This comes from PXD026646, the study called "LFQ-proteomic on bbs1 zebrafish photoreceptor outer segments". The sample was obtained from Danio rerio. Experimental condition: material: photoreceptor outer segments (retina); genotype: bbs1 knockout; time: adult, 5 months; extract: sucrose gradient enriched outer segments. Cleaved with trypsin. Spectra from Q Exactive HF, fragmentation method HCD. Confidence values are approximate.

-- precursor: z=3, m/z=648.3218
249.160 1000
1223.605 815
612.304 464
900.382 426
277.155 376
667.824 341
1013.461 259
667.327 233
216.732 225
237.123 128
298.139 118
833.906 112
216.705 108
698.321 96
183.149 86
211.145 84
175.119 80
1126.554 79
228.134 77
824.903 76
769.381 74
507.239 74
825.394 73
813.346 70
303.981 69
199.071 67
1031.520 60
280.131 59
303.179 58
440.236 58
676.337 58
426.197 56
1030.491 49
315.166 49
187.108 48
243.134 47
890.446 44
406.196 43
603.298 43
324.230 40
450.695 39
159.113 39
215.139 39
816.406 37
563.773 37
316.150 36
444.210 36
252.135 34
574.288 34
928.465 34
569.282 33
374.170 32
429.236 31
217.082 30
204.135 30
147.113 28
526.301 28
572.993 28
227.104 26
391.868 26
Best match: YLESVQPLLSDEEHQR
Confidence: secure, 99%
Modifications: none
Chemical formula: C84H131N23O30
Calculated mass: 1941.9432 Da
Share of listed intensity explained: 85%
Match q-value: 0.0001
From protein: Carnitine palmitoyltransferase 1Aa (Liver) isoform X1 (cpt1aa, A0AC58FZ10)
Species: Danio rerio
Fragment annotation: 159.113 -> int. SV-CO, 175.119 -> y1, 183.149 -> int. PL-CO, 187.108 -> int. SV, 199.071 -> int. ES-H2O, 211.145 -> int. PL, 215.139 -> int. LE-CO, 217.082 -> int. ES, 228.134 -> int. VQ, 243.134 -> int. LE, 249.160 -> a2, 277.155 -> b2, 298.139 -> int. ESV-H2O, 303.179 -> y2, 315.166 -> int. SVQ, 316.150 -> int. ESV, 324.230 -> int. PLL, 406.196 -> b3, 429.236 -> int. LESV, 440.236 -> y3, 444.210 -> int. ESVQ, 450.695 -> y7++, 507.239 -> y8++, 563.773 -> y9++, 569.282 -> y4, 574.288 -> b5-H2O, 603.298 -> y10-H2O++, 612.304 -> y10++, 667.327 -> y11-H2O++, 667.824 -> y11-NH3++, 676.337 -> y11++, 698.321 -> y5, 769.381 -> y13++, 813.346 -> y6, 824.903 -> y14-H2O++, 825.394 -> y14-NH3++, 833.906 -> y14++, 890.446 -> y15++, 900.382 -> y7, 1013.461 -> y8, 1126.554 -> y9, 1223.605 -> y10